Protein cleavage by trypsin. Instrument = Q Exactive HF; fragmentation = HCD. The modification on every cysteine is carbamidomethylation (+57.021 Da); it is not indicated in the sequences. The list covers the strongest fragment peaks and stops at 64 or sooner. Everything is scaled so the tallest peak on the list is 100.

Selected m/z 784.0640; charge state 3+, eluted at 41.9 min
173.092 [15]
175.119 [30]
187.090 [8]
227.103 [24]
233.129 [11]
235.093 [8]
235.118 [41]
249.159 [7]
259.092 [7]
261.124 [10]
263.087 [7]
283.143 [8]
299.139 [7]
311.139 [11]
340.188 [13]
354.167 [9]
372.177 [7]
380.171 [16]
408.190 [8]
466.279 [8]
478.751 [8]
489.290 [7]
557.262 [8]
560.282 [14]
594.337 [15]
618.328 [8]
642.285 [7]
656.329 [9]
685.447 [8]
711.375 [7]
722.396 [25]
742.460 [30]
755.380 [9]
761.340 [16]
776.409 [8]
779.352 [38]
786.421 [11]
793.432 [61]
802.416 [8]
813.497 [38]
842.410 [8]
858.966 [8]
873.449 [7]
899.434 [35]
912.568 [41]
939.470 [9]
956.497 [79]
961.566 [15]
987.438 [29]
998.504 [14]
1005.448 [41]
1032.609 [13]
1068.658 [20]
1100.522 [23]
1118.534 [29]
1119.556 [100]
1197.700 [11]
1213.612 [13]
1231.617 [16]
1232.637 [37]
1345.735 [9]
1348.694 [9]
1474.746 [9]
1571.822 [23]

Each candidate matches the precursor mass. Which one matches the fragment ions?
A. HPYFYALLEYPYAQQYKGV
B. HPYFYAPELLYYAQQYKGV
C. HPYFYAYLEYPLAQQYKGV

B fits best. Series b and y, matched ions: 8 for A, 16 for B and 6 for C.

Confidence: 90%
Matched peaks: y4 = 466.28, y5 +Q = 594.34, y6 +Q = 722.40, y7 +A = 793.43, y8 +Y = 956.50, y8^2 = 478.75, y9 +Y = 1119.56, y9^2 = 560.28, y10 +L = 1232.64, y11 +L = 1345.74, y12 +E = 1474.75, y13 +P = 1571.82, y13^2 = 786.42, b2 +HP = 235.12, b6 = 779.35, b8 +PE = 1005.45, b9 +L = 1118.53, b10 +L = 1231.62, y7-NH3 = 776.41, y8-NH3 = 939.47, b3-H2O = 380.17, b6-H2O = 761.34, b8-H2O = 987.44, b9-H2O = 1100.52, b10-H2O = 1213.61, PE internal = 227.10, PY-CO internal = 233.13, PY internal = 261.12, YF internal = 311.14, PEL internal = 340.19